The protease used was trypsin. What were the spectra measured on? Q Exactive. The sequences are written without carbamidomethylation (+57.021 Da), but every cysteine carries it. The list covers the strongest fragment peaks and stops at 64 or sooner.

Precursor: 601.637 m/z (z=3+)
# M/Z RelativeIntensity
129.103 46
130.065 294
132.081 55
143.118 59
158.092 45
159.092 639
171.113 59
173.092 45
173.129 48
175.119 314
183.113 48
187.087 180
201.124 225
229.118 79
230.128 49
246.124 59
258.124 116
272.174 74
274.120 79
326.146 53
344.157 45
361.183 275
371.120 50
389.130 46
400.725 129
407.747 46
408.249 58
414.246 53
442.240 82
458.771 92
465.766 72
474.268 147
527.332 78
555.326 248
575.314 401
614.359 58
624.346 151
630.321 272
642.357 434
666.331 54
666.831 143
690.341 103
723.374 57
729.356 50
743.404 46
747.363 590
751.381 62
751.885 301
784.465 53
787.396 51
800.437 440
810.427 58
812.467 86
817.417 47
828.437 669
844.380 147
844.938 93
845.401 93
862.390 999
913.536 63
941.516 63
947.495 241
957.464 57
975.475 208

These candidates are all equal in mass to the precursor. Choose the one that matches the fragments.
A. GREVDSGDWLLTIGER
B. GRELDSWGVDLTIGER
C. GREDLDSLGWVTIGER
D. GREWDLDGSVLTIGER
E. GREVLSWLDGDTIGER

The peptide is GREVLSWLDGDTIGER (E). b and y ions with a match: 5 for A, 5 for B, 4 for C, 4 for D and 13 for E.

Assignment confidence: 0.99
Peak annotations:
ion	m/z
y1	175.12
y3	361.18
y4	474.27
y5	575.31
y6	690.34
y7	747.36
y8	862.39
y9	975.48
b4	442.24
b5	555.33
b6	642.36
b7	828.44
b8	941.52
y1-NH3	158.09
y3-NH3	344.16
y7-H2O	729.36
y8-H2O	844.38
y9-H2O	957.46
b3-NH3	326.15
b6-H2O	624.35
b7-H2O	810.43
a4	414.25
a5	527.33
a6	614.36
a7	800.44
int(IG-CO)	143.12
int(IG)	171.11
int(LS-CO)	173.13
int(LS-H2O)	183.11
int(LS)	201.12
int(EV)	229.12
int(SW-CO)	246.12
int(SW)	274.12
int(DGDT)	389.13
imm(W)	159.09